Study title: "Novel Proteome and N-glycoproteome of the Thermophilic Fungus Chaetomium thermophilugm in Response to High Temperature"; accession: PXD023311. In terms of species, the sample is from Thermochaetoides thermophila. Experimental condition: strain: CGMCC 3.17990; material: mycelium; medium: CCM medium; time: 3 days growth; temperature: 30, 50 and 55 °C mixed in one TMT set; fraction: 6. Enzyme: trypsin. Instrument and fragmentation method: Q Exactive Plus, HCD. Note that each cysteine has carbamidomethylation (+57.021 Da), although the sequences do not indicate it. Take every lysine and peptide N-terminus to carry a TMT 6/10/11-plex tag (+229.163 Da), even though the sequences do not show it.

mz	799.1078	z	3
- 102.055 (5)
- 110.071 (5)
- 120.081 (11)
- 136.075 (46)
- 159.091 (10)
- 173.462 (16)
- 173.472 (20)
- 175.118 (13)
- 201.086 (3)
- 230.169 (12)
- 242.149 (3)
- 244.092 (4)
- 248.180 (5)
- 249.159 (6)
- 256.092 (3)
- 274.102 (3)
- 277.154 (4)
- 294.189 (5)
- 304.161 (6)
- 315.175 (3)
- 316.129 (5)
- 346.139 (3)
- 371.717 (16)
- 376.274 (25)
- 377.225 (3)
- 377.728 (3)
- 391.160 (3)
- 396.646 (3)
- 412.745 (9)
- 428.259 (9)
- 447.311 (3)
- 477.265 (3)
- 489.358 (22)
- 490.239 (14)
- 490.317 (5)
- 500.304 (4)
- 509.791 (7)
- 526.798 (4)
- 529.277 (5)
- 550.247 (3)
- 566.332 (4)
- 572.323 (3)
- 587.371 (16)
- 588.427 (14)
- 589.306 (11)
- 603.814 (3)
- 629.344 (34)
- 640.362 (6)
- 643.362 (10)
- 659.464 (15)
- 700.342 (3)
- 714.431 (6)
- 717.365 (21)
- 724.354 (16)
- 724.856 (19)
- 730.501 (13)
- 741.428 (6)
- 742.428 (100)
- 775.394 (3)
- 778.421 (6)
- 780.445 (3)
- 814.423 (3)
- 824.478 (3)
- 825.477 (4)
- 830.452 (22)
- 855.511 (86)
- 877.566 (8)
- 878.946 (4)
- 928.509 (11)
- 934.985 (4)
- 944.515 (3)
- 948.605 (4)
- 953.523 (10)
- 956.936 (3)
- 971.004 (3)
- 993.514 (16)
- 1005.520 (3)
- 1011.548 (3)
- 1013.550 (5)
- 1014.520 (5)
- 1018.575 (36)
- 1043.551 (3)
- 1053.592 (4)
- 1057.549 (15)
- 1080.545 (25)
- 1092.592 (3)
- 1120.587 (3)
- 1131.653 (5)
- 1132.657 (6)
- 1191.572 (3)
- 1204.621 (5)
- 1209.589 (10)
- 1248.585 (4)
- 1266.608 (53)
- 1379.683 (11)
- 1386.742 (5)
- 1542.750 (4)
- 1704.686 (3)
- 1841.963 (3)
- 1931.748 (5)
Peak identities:
* 102.055 = E immonium
* 120.081 = F immonium
* 159.091 = W immonium
* 230.169 = intact tag
* 242.149 = internal-AAV
* 376.274 = y1
* 391.160 = internal-EFN
* 489.358 = y2
* 572.323 = b3
* 588.427 = y3
* 643.362 = b4
* 659.464 = y4
* 714.431 = a5
* 730.501 = y5
* 742.428 = b5
* 877.566 = y6
* 928.509 = b6
* 948.605 = y7
* 953.523 = y15-NH3++
* 1057.549 = b7
* 1204.621 = b8
Assignment: DQVAVWEFNEAFAAVIK
Confidence: very strong
Calculated monoisotopic mass: 2394.2989 Da | Taxon: Chaetomium thermophilum | Stretches of unproven order: D1-V3, N9-E10
Probable second peptide in the scan: AQAELLYLGESYLQVWER (3+), giving y1 175.118, y2 304.161, y3 490.239, b3 500.304, y4 589.306, b4 629.344, y5 717.365, y6 830.452, b6 855.511, y7 993.514, b7 1018.575, y8 1080.545, b8 1131.653, y9 1209.589, y10 1266.608, y11 1379.683, y12 1542.750